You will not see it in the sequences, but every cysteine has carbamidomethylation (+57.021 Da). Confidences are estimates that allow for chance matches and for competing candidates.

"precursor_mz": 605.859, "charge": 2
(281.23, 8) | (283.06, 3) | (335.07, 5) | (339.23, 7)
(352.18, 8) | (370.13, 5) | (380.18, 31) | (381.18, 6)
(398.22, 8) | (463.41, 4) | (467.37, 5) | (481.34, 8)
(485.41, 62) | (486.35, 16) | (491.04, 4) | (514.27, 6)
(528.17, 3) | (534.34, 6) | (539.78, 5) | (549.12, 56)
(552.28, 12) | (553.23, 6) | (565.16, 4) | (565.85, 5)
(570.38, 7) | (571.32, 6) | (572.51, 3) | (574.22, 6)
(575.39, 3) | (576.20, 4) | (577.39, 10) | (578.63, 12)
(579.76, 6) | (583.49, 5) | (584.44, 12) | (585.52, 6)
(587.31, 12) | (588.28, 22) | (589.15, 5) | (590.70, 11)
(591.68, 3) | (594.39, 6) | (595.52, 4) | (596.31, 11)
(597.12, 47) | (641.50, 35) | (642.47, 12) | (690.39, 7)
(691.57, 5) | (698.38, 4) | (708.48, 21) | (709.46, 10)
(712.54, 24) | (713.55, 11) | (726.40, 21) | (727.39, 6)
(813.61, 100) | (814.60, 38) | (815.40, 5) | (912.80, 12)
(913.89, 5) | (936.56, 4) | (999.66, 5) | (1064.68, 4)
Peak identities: 485.41 y4 | 584.44 y5 | 641.50 y6 | 712.54 y7 | 813.61 y8 | 912.80 y9 | 999.66 y10 | 549.12 y11(2+) | 577.39 y12(2+) | 398.22 b5 | 570.38 b7 | 726.40 b9 | 936.56 b11 | 1064.68 b12 | 467.37 y4-H2O | 281.23 b4-H2O | 380.18 b5-H2O | 481.34 b6-H2O | 552.28 b7-H2O | 708.48 b9-H2O | 597.12 parent-H2O(2+) | 381.18 b5-H2O 13C | 486.35 y4 13C | 553.23 b7-H2O 13C | 585.52 y5 13C | 642.47 y6 13C | 709.46 b9-H2O 13C | 713.55 y7 13C | 727.39 b9 13C | 814.60 y8 13C | 913.89 y9 13C
Sequences that fit:
1. GGPSVTAGVPLKK, 0.99
PTMs: none | Formula: C54H95N15O16 | Theoretical neutral mass: 1209.7081 Da | Intensity explained: 74% | Bonds covered: 11 of 12 | Protein: Monofunctional C1-tetrahydrofolate synthase, mitochondrial (Mthfd1l, Q3V3R1) | Precursor neutral mass: 1209.703 Da | Cleavage: one end was not made by the enzyme

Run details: Taxon: Mus musculus. The sample: strain: Neuro2A; material: cells; extract: anti-FLAG immunoprecipitate, SDS-PAGE. Digest: trypsin. Measurements were performed with LTQ Orbitrap as the instrument. The fragment scans are low resolution (about ±0.5 m/z).